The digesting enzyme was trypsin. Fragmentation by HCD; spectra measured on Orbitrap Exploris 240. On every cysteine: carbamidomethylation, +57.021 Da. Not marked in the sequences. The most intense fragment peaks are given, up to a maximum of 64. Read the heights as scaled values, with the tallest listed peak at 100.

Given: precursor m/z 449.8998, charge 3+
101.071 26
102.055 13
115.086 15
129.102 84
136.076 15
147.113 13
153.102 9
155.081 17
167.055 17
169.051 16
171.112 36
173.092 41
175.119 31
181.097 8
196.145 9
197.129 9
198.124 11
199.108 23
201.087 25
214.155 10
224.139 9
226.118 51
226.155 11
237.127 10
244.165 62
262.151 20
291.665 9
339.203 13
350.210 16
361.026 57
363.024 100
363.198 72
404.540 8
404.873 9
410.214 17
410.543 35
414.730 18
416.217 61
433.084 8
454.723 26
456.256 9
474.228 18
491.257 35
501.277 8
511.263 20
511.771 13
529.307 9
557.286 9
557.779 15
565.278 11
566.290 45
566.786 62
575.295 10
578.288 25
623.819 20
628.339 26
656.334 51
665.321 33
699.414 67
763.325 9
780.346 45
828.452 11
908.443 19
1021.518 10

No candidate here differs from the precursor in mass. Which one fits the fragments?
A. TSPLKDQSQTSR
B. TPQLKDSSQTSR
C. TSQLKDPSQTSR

Candidate B.

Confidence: 99%
Peak annotations: imm(Q) = 101.071, a2 = 171.112, y1 = 175.119, b2-H2O = 181.097, b2 = 199.108, y4-H2O^2+ = 237.127, y2 = 262.151, internal PQL = 339.203, y3 = 363.198, y11^3+ = 416.217, y8^2+ = 454.723, y4-NH3 = 474.228, y4 = 491.257, y9^2+ = 511.263, y10-H2O^2+ = 566.290, y10-NH3^2+ = 566.786, y10^2+ = 575.295, y5 = 578.288, y11^2+ = 623.819, y6 = 665.321, y7-NH3 = 763.325, y7 = 780.346, y8 = 908.443, y9 = 1021.518